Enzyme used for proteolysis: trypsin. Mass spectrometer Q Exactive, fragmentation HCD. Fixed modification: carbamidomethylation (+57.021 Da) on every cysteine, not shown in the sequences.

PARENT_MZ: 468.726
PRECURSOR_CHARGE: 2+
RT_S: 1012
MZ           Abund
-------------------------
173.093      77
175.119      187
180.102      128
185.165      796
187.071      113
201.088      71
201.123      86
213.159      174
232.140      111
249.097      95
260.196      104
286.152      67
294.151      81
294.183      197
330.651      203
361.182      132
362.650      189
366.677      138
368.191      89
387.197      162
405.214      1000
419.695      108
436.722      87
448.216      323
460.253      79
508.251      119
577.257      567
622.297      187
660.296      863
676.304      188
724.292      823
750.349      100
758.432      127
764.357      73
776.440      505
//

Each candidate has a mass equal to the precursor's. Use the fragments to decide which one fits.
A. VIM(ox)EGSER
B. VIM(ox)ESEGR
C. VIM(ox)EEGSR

Option B, VIM(ox)ESEGR. Tally of matched b and y ions: 6 for A, 8 for B and 6 for C.

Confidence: 99%
Fragment assignments: y1 = 175.119, y2 = 232.140, y3 = 361.182, y4 = 448.216, y5 = 577.257, y6 = 724.292, y6++ = 362.650, b2 = 213.159, y6-CH4SO = 660.296, y6-CH4SO++ = 330.651, a2 = 185.165